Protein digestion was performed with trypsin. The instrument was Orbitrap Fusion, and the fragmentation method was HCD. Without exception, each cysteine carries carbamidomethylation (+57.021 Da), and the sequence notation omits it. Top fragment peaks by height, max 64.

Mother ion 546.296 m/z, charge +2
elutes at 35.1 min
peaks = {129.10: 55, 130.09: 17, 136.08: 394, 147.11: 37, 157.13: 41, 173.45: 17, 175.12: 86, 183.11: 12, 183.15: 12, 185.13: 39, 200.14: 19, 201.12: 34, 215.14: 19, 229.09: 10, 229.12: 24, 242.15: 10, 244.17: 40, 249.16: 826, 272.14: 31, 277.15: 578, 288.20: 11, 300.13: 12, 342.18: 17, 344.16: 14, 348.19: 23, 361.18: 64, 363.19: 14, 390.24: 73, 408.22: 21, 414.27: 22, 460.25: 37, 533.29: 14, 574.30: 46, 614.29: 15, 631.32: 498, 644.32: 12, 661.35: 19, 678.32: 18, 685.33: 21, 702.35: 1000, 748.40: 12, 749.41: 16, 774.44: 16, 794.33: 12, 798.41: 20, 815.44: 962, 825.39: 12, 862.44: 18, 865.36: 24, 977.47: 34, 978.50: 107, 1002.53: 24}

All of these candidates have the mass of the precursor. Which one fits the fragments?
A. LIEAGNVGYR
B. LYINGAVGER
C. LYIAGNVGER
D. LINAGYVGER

C, that is, LYIAGNVGER.

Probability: 99%
Annotation: y7 (702.35), y8 (815.44), a2 (249.16), b2 (277.15), y6 (631.32), Y immonium (136.08), y9 (978.50), y1 (175.12), b3 (390.24), y3 (361.18), y5 (574.30), internal IA-CO (157.13), internal IA (185.13), y4 (460.25), internal YIA (348.19), y8²⁺ (408.22), y7-NH3 (685.33), y8-NH3 (798.41), internal AGNV (342.18), y6-NH3 (614.29), y3-NH3 (344.16), internal IAG (242.15)